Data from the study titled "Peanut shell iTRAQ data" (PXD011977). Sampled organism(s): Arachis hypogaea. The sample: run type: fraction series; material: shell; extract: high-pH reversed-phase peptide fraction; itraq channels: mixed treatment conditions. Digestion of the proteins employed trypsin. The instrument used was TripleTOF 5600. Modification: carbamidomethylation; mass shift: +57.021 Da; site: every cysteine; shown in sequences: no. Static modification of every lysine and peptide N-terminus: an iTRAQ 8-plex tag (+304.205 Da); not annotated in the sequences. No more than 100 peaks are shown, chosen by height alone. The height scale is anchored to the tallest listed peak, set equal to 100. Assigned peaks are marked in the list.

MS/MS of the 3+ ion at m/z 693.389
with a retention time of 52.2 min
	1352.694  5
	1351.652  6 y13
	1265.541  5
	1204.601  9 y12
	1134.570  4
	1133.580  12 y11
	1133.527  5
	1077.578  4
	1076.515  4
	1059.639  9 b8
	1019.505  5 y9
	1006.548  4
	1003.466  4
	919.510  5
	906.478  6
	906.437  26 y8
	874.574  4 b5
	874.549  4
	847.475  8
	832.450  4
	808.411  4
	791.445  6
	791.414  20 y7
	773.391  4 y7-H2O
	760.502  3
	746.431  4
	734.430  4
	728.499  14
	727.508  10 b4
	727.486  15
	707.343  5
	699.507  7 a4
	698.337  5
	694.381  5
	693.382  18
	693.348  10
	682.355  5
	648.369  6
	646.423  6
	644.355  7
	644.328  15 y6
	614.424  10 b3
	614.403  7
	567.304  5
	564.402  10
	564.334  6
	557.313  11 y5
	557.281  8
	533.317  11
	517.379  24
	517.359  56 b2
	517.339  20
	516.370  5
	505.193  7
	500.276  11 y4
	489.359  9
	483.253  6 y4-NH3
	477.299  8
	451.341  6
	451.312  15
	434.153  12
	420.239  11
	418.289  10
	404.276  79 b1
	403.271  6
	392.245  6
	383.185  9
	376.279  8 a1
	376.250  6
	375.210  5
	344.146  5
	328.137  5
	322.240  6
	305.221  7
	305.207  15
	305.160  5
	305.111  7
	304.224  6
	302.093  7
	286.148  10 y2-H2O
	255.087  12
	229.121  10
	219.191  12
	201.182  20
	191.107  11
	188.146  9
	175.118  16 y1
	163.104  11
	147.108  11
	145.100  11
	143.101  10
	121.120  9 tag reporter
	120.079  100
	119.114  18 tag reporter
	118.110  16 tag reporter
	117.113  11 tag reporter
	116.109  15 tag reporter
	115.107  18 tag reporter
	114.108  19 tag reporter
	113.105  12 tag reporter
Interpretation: VIPIFAGGLDFSGPVER, probability 99%
Molecular formula: C90[13C]7H152N23[15N]O26; Intensity explained: 41%; Cleavages seen: 13 of 16; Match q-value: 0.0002